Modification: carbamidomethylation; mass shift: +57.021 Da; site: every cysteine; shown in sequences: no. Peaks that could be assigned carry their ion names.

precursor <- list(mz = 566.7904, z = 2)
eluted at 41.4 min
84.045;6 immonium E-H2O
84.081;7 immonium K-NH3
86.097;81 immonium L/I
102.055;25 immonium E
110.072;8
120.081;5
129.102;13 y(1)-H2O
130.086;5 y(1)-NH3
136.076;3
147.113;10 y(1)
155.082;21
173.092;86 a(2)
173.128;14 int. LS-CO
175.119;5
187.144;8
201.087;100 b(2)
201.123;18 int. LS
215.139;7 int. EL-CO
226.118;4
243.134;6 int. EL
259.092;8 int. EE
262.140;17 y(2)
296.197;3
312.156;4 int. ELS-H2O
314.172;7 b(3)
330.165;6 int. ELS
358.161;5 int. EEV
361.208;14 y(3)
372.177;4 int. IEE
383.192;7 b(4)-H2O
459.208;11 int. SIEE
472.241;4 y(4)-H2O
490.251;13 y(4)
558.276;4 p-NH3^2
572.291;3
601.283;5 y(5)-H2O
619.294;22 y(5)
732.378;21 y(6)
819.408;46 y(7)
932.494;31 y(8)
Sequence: AELSIEEVDK
Confidence: 99%
Mods: none
Elemental formula: C48H81N11O20
Mass error: +0.3 ppm
Bonds covered: 8 of 9
Organism: Myxococcus xanthus

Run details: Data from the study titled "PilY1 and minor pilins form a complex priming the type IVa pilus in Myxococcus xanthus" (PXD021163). Material from Myxococcus xanthus DK 1622 was analysed. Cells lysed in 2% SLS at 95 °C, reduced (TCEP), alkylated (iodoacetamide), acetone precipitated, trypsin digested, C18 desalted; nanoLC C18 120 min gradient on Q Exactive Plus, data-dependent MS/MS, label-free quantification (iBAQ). Sample conditions: strain: DK1622 derivative. Digestion: trypsin.